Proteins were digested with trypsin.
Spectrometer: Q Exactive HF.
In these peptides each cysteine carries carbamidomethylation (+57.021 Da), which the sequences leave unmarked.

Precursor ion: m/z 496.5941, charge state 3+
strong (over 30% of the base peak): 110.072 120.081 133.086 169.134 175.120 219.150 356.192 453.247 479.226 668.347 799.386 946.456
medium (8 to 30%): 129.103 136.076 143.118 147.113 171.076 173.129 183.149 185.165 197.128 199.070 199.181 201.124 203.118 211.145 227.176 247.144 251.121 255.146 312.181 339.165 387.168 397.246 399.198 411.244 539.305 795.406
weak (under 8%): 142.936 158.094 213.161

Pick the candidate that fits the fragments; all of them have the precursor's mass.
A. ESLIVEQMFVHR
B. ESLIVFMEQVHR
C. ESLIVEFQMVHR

B, i.e. ESLIVFMEQVHR. Matched fragment ions of the b and y series: 4 for A, 7 for B and 4 for C.

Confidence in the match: confident, 99%
Fragment annotation:
175.120 y1
312.181 y2
411.244 y3
539.305 y4
668.347 y5
799.386 y6
946.456 y7
158.094 y1-NH3
199.070 b2-H2O
173.129 internal-SL-CO
185.165 internal-IV-CO
199.181 internal-LI-CO
201.124 internal-SL
213.161 internal-IV
219.150 internal-VF-CO
227.176 internal-LI
247.144 internal-VF
110.072 immonium H
120.081 immonium F